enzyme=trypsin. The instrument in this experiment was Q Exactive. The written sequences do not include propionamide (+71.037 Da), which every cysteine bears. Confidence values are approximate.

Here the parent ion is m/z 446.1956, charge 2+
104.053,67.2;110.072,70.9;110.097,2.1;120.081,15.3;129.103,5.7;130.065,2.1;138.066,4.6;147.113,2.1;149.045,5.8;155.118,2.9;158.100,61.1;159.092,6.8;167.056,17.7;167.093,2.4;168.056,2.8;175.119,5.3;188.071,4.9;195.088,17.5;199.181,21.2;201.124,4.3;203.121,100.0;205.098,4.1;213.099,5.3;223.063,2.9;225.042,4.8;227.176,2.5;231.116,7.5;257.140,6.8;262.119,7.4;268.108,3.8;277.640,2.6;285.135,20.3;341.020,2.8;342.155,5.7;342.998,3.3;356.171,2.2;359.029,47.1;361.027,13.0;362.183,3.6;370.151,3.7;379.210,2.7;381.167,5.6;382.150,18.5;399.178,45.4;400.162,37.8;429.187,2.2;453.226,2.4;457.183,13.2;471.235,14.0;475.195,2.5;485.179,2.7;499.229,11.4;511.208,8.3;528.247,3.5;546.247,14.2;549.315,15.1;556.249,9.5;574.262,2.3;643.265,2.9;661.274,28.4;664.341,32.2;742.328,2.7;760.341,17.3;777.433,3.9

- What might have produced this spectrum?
  - MVDFHGW - secure, 99%

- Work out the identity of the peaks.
  104.053	imm. M
110.072	imm. H
120.081	imm. F
159.092	imm. W
167.093	internal HG-CO
195.088	internal HG
203.121	a2
205.098	y1
231.116	b2
257.140	internal FH-CO
262.119	y2
285.135	internal FH
342.155	internal FHG
381.167	y3-H2O
399.178	y3
400.162	internal DFH
457.183	internal DFHG
499.229	internal VDFH
546.247	y4
643.265	y5-H2O
661.274	y5
742.328	y6-H2O
760.341	y6

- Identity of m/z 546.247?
  m/z 546.247 is labelled y4, which refers to the last 4 residues (FHGW), charge 1+.

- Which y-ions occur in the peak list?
  y1, y2, y3, y4, y5 and y6.

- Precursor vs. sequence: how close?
  The deviation from the calculated m/z of 446.1945 is +2.4 ppm.